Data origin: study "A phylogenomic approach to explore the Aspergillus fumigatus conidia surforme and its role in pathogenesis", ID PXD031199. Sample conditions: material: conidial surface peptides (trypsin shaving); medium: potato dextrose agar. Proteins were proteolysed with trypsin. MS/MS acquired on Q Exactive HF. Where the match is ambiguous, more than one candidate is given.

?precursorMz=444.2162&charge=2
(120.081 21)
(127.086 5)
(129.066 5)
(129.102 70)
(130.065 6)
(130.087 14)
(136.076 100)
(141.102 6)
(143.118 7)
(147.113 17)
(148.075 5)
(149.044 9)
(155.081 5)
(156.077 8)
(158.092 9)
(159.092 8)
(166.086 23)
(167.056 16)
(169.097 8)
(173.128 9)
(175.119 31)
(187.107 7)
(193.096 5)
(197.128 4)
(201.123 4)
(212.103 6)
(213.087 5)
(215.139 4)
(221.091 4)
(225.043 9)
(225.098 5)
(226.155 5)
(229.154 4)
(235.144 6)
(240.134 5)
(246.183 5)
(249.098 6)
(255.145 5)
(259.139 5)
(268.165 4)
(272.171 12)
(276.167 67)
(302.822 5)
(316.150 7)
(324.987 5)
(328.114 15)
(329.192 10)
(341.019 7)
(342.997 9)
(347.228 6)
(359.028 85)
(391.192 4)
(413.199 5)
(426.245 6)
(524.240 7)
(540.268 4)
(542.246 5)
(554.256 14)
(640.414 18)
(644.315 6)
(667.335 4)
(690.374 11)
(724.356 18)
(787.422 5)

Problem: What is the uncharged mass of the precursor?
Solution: The m/z less the proton mass (1.00728), all multiplied by 2, is 886.418 Da.

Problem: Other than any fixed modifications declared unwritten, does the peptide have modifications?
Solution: No, there is none to report.

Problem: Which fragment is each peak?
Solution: 175.119 y(1)+ +R, 276.167 y(2)+ +T, 391.192 y(3)+ +D, 554.256 y(4)+ +Y, 667.335 y(5)+ +I, 724.356 y(6)+ +G, 221.091 b(2)+ +YG, 158.092 y(1)-NH3+, 259.139 y(2)-NH3+, 193.096 a(2)+, 136.076 imm. Y

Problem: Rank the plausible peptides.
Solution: YGIYDTR (confidence 0.99)